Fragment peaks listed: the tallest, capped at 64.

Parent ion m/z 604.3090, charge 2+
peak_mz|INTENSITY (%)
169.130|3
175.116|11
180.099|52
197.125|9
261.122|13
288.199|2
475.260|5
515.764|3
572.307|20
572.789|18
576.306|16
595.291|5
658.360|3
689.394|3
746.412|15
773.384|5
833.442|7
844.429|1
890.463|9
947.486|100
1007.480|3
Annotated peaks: 175.116 -> y1 +R, 475.260 -> y4 +QAT, 576.306 -> y5 +T, 689.394 -> y6 +L, 746.412 -> y7 +G, 833.442 -> y8 +S, 890.463 -> y9 +G, 947.486 -> y10 +G, 261.122 -> b2 +LM[Oxidation], 572.307 -> p-CH4SO 2+
Best candidate: LM[Oxidation]GGSGLTQATR
Match confidence: near certain, 99%
Mods: oxidation on M2 | Elemental formula: C48H86N16O18S | Theoretical neutral mass: 1206.6027 Da | Precursor error: +0.6 ppm | Explained intensity: 65% | Backbone bonds with an ion: 8 of 11 | Order not fixed by the main ion series: L1-M2, Q9-T11

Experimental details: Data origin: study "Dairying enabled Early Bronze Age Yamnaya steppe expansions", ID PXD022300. Recorded for this sample: organism: Homo sapiens; material: dental calculus (ancient). The protease used was trypsin. Source instrument: Q Exactive HF.